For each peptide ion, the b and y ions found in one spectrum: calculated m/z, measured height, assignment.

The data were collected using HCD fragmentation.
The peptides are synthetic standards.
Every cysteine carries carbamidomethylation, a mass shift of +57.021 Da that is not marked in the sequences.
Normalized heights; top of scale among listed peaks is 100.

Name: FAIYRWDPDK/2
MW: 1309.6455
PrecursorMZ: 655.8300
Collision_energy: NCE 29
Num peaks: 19
147.113 17 y1
219.113 10 b2
262.140 9 y2
332.197 2 b3
359.193 80 y3
474.219 1 y4
546.777 7 y8^2
582.296 6 y9^2
582.777 2 b9^2
651.361 4 b5
660.299 2 y5
816.400 3 y6
837.441 2 b6
952.468 100 b7
979.463 11 y7
1049.520 2 b8
1092.547 9 y8
1163.584 4 y9
1164.547 17 b9

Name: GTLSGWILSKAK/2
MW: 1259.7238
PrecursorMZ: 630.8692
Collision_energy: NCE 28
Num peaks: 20
147.113 21 y1
159.076 17 b2
218.150 19 y2
272.160 4 b3
346.245 9 y3
359.193 17 b4
416.214 4 b5
433.277 29 y4
451.777 8 y8^2
495.293 51 y9^2
546.361 41 y5
551.835 61 y10^2
659.445 47 y6
715.377 4 b7
828.461 3 b8
845.524 26 y7
902.546 68 y8
989.578 100 y9
1102.662 22 y10
1114.625 11 b11

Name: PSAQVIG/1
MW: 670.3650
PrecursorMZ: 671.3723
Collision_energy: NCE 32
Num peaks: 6
185.092 7 b2
189.123 2 y2
256.129 16 b3
384.188 100 b4
483.256 78 b5
596.340 16 b6